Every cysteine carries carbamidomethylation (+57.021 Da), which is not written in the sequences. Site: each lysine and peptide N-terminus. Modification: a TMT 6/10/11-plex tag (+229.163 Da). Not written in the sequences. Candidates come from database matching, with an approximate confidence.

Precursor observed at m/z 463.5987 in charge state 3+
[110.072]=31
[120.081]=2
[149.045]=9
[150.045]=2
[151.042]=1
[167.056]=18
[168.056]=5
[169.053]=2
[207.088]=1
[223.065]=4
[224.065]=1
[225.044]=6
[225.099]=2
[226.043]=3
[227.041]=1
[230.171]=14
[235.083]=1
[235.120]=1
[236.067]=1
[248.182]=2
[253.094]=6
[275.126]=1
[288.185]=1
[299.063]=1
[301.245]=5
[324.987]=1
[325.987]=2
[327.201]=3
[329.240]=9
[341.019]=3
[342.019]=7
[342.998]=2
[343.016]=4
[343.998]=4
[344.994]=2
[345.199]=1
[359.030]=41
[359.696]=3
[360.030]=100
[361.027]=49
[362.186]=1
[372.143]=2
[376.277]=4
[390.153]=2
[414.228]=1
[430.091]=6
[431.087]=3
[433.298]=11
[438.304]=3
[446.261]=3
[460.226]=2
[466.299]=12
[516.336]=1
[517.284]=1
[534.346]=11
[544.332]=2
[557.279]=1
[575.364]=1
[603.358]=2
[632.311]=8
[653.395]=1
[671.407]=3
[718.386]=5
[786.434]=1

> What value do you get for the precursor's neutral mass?
1387.774 Da, i.e. (m/z − 1.00728) × 3.

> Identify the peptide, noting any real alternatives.
VHHN(deam)HTGK (confidence 0.99)

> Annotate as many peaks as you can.
110.072 is imm(H), 230.171 is cleaved tag, 466.299 is b2, 534.346 is y3, 433.298 is y2, 329.240 is b1, 718.386 is b4, 301.245 is a1, 376.277 is y1, 438.304 is a2, 359.696 is b4 2+, 671.407 is y4, 327.201 is y4-H2O 2+, 390.153 is int(HHN(deam)), 603.358 is b3, 575.364 is a3, 516.336 is y3-H2O, 653.395 is y4-H2O, 786.434 is y5

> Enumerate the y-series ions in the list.
y1, y2, y3, y4 and y5.

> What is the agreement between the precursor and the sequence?
theoretical_mz=463.5982; error=+1.2 ppm.

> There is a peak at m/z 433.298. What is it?
That's y2 at m/z 433.298, in other words the last 2 residues (GK), charge 1+.

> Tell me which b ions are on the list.
b1, b2, b3 and b4.